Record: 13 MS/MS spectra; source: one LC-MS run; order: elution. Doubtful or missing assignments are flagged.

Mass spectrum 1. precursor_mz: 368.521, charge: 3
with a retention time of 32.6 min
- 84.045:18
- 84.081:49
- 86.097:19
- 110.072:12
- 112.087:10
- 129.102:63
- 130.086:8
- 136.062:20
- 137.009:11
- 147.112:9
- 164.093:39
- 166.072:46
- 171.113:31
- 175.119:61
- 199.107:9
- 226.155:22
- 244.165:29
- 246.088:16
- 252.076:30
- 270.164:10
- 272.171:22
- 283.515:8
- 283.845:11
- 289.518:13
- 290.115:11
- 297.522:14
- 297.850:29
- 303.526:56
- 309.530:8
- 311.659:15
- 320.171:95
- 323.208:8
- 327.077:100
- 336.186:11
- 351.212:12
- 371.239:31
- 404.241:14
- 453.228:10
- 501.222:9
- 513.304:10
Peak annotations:
  147.11 y1
  244.17 y2
  513.30 y5
  453.23 y8²⁺
  199.11 b2
  129.10 y1-H2O
  130.09 y1-NH3
  226.16 y2-H2O
  404.24 y8-H3PO4²⁺
  171.11 a2
  84.08 immonium K-NH3
Peptide: TPPKS(ph)PATPK (fairly confident)
Theoretical neutral mass: 1102.5424 Da

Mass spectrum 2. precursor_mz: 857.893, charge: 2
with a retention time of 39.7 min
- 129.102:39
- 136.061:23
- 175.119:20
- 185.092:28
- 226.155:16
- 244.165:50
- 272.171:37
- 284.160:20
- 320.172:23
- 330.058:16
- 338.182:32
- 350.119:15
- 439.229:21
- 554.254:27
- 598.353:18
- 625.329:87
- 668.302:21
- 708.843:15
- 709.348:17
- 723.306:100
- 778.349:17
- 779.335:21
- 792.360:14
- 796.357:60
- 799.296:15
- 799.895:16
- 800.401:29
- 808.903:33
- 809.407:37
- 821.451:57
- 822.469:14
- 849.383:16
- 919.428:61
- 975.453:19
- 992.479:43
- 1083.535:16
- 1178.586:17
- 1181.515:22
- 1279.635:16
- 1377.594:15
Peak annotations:
  244.17 y2
  723.31 y6
  919.43 y8
  1377.59 y12
  338.18 b3
  439.23 b4
  554.25 b5
  668.30 b6
  796.36 b7
  992.48 b9
  129.10 y1-H2O
  226.16 y2-H2O
  625.33 y6-H3PO4
  821.45 y8-H3PO4
  1178.59 y11-H3PO4
  1279.64 y12-H3PO4
  708.84 y13-H3PO4²⁺
  320.17 b3-H2O
  778.35 b7-H2O
  779.34 b7-NH3
  975.45 b9-NH3
  808.90 precursor-H3PO4²⁺
  849.38 precursor-NH3²⁺
  185.09 PS internal
  284.16 VPS internal
  709.35 y13-H3PO4²⁺ 13C
  809.41 precursor-H3PO4²⁺ 13C
Peptide: LSHTDNQPVPSQS(ph)PK (fairly confident); alternatively LSHTDNQPVPS(ph)QSPK (doubtful)
The fragments leave the site open.
Theoretical neutral mass: 1713.7723 Da

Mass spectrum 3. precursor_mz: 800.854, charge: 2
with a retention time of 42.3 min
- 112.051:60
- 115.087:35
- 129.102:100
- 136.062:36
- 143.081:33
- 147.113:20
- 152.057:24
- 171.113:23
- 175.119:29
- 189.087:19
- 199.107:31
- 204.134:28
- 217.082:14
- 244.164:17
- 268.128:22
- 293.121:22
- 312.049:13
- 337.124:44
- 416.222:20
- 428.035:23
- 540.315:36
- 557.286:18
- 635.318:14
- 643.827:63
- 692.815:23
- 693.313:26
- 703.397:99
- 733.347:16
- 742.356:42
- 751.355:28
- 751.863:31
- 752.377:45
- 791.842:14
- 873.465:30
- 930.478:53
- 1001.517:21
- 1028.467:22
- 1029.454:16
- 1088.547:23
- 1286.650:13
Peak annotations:
  147.11 y1
  204.13 y2
  692.82 y13²⁺
  217.08 b2
  129.10 y1-H2O
  873.47 y8-H3PO4
  930.48 y9-H3PO4
  1001.52 y10-H3PO4
  1088.55 y11-H3PO4
  1286.65 y13-H3PO4
  643.83 y13-H3PO4²⁺
  189.09 a2
  751.86 precursor-H3PO4²⁺
  791.84 precursor-H2O²⁺
  693.31 y13²⁺ 13C
Peptide: DTPTSAGPNS(ph)FNKGK (confident)
Theoretical neutral mass: 1599.6930 Da

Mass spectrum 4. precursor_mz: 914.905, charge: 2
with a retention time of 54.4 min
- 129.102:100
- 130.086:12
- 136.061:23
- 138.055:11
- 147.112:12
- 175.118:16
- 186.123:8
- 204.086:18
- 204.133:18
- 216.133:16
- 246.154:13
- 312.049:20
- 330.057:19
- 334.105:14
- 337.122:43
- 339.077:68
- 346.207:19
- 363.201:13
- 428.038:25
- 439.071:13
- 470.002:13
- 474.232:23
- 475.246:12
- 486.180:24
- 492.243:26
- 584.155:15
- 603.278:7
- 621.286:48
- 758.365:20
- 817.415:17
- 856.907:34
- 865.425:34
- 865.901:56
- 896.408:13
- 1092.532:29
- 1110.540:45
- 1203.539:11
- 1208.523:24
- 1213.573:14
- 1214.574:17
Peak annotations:
  147.11 y1
  204.13 y2
  346.21 y4
  475.25 y5
  758.37 y8
  1208.52 y12
  363.20 b3
  492.24 b4
  621.29 b5
  129.10 y1-H2O
  130.09 y1-NH3
  186.12 y2-H2O
  1110.54 y12-H3PO4
  474.23 b4-H2O
  603.28 b5-H2O
Peptide: FSKEEPVSS(ph)GPEEAAGK (tentative); alternatively FSKEEPVS(ph)SGPEEAAGK (tentative)
The fragments leave the site open.

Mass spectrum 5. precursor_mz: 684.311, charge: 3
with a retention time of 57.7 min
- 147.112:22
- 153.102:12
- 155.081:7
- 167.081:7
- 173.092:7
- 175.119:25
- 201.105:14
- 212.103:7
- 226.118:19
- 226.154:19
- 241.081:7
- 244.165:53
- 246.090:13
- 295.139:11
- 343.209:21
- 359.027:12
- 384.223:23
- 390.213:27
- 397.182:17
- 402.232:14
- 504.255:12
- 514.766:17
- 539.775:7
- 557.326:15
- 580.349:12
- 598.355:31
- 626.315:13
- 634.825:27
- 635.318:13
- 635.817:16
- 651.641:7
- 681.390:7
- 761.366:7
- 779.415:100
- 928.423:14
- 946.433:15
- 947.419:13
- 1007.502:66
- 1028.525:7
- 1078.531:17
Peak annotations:
  175.12 y1
  343.21 y3
  779.42 y7
  390.21 y7²⁺
  1007.50 y9
  504.26 y9²⁺
  1078.53 y10
  539.78 y10²⁺
  155.08 b2
  397.18 b4
  946.43 b10-H3PO4
  212.10 NP internal
  226.12 PQ internal
Peptide: GPQNPSS(ph)PQAPMPTTHPAR (leaning); alternatively GPQNPS(ph)SPQAPMPTTHPAR (doubtful)
The fragments leave the site open.

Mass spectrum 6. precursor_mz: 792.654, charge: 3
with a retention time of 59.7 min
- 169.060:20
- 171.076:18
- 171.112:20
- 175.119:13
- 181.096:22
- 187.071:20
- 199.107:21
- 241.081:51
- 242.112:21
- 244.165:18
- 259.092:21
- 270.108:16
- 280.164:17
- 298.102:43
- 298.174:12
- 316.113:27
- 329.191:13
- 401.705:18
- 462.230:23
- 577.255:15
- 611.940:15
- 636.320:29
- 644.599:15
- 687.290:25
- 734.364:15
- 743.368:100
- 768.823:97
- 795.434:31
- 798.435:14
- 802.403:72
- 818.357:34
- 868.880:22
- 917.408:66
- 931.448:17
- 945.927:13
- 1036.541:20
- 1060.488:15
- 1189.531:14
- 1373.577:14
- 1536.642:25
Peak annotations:
  175.12 y1
  462.23 y4
  577.26 y5
  802.40 y7
  401.71 y7²⁺
  931.45 y8
  1060.49 y9
  1189.53 y10
  187.07 b2
  316.11 b3
  1373.58 y12-H3PO4
  687.29 y12-H3PO4²⁺
  1536.64 y13-H3PO4
  768.82 y13-H3PO4²⁺
  818.36 y14-H3PO4²⁺
  868.88 y15-H3PO4²⁺
  917.41 y16-H3PO4²⁺
  169.06 b2-H2O
  298.10 b3-H2O
  171.11 PT-CO internal
  181.10 PT-H2O internal
  199.11 PT internal
  241.08 EE-H2O internal
  259.09 EE internal
  280.16 PTV-H2O internal
  298.17 PTV internal
Peptide: EGEEPTVYS(ph)DEEEPKDESAR (confident)
Theoretical neutral mass: 2374.9326 Da

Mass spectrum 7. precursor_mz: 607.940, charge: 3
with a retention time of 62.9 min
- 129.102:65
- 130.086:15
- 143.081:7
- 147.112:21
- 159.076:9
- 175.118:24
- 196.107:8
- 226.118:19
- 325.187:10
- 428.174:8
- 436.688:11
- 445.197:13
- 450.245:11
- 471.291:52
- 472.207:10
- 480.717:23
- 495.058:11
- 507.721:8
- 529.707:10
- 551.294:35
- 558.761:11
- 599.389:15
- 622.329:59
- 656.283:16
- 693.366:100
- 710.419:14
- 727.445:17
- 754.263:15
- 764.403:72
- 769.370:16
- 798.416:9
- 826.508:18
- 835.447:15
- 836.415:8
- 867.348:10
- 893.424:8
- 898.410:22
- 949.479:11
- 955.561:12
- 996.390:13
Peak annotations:
  175.12 y1
  450.25 y3
  551.29 y4
  622.33 y5
  693.37 y6
  764.40 y7
  835.45 y8
  949.48 y9
  159.08 b2
  529.71 b10²⁺
  445.20 b9-H3PO4²⁺
  480.72 b10-H3PO4²⁺
  143.08 AA internal
  226.12 PQ internal
Peptide: TGS(ph)QHGPQNAAAATFQR (fairly confident); alternatively T(ph)GSQHGPQNAAAATFQR (doubtful)
The fragments leave the site open.
Theoretical neutral mass: 1820.7955 Da

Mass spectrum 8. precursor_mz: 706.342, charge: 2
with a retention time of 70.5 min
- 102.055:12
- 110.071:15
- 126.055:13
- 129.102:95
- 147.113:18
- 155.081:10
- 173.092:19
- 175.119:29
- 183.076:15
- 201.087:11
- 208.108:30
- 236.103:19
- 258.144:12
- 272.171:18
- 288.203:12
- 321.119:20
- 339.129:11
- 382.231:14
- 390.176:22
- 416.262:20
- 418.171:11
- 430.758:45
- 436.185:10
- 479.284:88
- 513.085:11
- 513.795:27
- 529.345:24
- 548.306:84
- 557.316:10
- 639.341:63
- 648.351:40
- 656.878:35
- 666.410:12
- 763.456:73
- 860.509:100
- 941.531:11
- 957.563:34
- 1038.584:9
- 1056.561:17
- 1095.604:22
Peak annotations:
  175.12 y1
  288.20 y2
  416.26 y3
  529.35 y4
  666.41 y5
  763.46 y6
  382.23 y6²⁺
  860.51 y7
  430.76 y7²⁺
  957.56 y8
  479.28 y8²⁺
  201.09 b2
  513.80 y9-H3PO4²⁺
  557.32 y10-H3PO4²⁺
  183.08 b2-H2O
  102.06 a1
  173.09 a2
  110.07 immonium H
Peptide: EASS(ph)PPPHIQLR (confident)
Theoretical neutral mass: 1410.6657 Da

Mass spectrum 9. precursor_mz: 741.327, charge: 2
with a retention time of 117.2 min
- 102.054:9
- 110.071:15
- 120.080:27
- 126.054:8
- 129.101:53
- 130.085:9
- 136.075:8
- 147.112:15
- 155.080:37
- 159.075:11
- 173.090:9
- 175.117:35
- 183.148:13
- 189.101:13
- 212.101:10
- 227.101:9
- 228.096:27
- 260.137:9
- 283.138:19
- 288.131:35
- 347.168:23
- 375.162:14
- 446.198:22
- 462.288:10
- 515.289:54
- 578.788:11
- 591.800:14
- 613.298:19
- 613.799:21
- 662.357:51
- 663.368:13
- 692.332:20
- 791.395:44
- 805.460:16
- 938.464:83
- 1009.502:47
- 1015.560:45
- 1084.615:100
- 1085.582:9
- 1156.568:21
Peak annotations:
  175.12 y1
  515.29 y4
  662.36 y5
  791.40 y6
  938.46 y7
  1009.50 y8
  1156.57 y9
  578.79 y9²⁺
  159.08 b2
  613.30 y10-H3PO4²⁺
  228.10 b3-H3PO4
  375.16 b4-H3PO4
  446.20 b5-H3PO4
  692.33 precursor-H3PO4²⁺
  102.05 immonium E
  120.08 immonium F
  613.80 y10-H3PO4²⁺ 13C
Peptide: SAS(ph)FAFEFPKDR (confident)
Theoretical neutral mass: 1480.6388 Da

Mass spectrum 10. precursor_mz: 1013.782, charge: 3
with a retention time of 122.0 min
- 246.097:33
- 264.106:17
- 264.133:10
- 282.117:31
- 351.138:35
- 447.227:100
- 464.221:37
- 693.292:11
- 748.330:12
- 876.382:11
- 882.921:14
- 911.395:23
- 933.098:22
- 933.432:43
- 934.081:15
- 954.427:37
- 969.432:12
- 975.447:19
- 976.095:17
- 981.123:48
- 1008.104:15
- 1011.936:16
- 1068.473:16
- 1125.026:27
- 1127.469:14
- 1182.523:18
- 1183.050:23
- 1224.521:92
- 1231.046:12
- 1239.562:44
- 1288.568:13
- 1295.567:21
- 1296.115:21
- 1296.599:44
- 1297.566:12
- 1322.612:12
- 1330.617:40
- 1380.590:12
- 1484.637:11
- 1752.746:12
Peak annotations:
  447.23 y4
  748.33 y6
  911.40 y7
  1127.47 y9
  1224.52 y10
  1295.57 y11
  876.38 y16²⁺
  954.43 y17²⁺
  1011.94 y18²⁺
  1068.47 y19²⁺
  1125.03 y20²⁺
  1182.52 y21²⁺
  1296.12 y23²⁺
  282.12 b3
  1288.57 b11
  1239.56 b22²⁺
  1330.62 y24-H3PO4²⁺
  264.11 b3-H2O
  351.14 b4-H3PO4
  464.22 b5-H3PO4
  693.29 b7-H3PO4
  1231.05 b22-NH3²⁺
  1380.59 b25-H2O²⁺
  981.12 precursor-H3PO4³⁺
  1008.10 precursor-NH3³⁺
Peptide: GSHS(ph)LNDLLDRPGNSTAPSEYWDGQSR (confident)
Theoretical neutral mass: 3038.3156 Da

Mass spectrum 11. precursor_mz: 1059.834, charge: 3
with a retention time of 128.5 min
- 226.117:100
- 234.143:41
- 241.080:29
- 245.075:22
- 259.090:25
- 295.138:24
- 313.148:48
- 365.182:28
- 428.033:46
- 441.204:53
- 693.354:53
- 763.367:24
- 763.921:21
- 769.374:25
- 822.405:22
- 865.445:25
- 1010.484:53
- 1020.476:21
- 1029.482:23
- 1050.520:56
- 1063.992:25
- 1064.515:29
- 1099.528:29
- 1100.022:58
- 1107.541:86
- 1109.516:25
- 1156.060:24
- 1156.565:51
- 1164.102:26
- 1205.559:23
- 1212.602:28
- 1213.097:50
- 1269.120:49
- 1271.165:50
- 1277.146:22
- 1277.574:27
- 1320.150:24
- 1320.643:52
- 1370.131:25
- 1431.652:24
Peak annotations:
  234.14 y2
  365.18 y3
  693.35 y6
  822.41 y7
  1010.48 y9
  1107.54 y10
  313.15 b4
  441.20 b5
  769.37 b8
  1020.48 y18-H3PO4²⁺
  1063.99 y19-H3PO4²⁺
  1099.53 y20-H3PO4²⁺
  1156.06 y21-H3PO4²⁺
  1212.60 y22-H3PO4²⁺
  1320.15 y24-H3PO4²⁺
  295.14 b4-H2O
  865.45 b9-NH3
  1277.57 b24-H2O²⁺
  226.12 PQ internal
  1100.02 y20-H3PO4²⁺ 13C
  1156.57 y21-H3PO4²⁺ 13C
  1213.10 y22-H3PO4²⁺ 13C
  1320.64 y24-H3PO4²⁺ 13C
Peptide: SAGPQSQLLASVIAEKS(ph)RS(ph)PSTESQLMSK (tentative); alternatively SAGPQSQLLAS(ph)VIAEKSRS(ph)PSTESQLMSK (doubtful); alternatively SAGPQSQLLAS(ph)VIAEKS(ph)RSPSTESQLMSK (doubtful)
The fragments leave the site open.

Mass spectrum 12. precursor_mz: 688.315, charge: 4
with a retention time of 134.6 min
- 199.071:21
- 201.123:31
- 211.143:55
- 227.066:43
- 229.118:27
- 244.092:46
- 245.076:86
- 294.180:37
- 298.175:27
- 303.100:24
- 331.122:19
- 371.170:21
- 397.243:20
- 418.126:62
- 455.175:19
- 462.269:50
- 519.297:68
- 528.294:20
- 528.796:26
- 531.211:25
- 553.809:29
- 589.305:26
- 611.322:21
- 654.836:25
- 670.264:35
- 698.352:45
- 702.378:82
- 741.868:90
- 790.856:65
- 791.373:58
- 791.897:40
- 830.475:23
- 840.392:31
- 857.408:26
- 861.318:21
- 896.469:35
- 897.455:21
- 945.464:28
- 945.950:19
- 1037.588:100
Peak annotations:
  294.18 y2
  462.27 y4
  1037.59 y9
  519.30 y9²⁺
  790.86 y14²⁺
  840.39 y15²⁺
  945.46 y17²⁺
  303.10 b2
  418.13 b3
  531.21 b4
  553.81 y10-H3PO4²⁺
  611.32 y11-H3PO4²⁺
  654.84 y12-H3PO4²⁺
  698.35 y13-H3PO4²⁺
  741.87 y14-H3PO4²⁺
  896.47 y17-H3PO4²⁺
  201.12 DL-CO internal
  211.14 PL internal
  227.07 ED-H2O internal
  229.12 DL internal
  244.09 DQ internal
  245.08 ED internal
  298.18 SPL internal
  331.12 DQS internal
  397.24 SPLV internal
Peptide: (ac)-MEDLDQSPLVSSSDS(ph)PPRPQPAFK (confident)
Theoretical neutral mass: 2749.2306 Da

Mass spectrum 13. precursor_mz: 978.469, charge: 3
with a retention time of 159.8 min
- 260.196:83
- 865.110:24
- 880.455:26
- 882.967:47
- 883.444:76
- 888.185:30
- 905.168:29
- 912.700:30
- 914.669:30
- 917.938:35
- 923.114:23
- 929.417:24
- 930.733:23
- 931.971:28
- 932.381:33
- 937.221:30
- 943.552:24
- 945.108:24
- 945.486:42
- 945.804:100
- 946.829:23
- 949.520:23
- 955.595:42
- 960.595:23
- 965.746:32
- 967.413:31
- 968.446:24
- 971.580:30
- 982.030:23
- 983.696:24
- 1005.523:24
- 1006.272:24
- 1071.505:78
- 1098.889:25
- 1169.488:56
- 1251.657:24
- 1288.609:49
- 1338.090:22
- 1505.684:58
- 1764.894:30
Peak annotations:
  260.20 y2
  1251.66 y10
  1764.89 y15
  882.97 y15²⁺
  1169.49 b11
  931.97 y16-NH3²⁺
  1071.51 b11-H3PO4
  1288.61 b24-H3PO4²⁺
  945.80 precursor-H3PO4³⁺
Peptide: RGS(ph)GDTSSLIDPDTSLSELRDIYDLK (tentative)

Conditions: Organisms in this study: Macaca mulatta and Rattus norvegicus. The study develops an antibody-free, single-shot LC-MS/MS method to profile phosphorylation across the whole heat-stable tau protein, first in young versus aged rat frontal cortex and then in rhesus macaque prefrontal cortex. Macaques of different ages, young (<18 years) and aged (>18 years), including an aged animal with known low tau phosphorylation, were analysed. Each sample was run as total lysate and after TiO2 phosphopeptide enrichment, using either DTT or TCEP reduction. Sample details: material: dorsolateral prefrontal cortex; time: 25.3 years of age; age group: aged; extract: heat-stable fraction, TiO2 phosphopeptide enrichment. The proteins had been digested by trypsin. MS instrument: Q Exactive.